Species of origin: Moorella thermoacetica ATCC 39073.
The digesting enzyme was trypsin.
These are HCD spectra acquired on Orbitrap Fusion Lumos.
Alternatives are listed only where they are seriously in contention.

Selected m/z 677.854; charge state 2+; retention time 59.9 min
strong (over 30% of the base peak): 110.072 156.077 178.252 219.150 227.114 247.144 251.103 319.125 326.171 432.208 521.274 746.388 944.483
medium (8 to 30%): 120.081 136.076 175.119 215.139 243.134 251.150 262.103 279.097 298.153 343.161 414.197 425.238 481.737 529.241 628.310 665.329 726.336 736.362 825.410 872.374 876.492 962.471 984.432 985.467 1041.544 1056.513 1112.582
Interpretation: LEAPPTPLETMR
Probability: 0.90
Competing matches: n/a
Modifications: none; Formula: C59H99N15O19S; Monoisotopic mass: 1353.6962 Da; Intensity explained: 26%; Cleavages seen: 5 of 11; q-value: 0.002
Labelled peaks:
175.119 y1
215.139 a2
243.134 b2
521.274 y9²⁺
746.388 y6
944.483 y8
1041.544 y9
1112.582 y10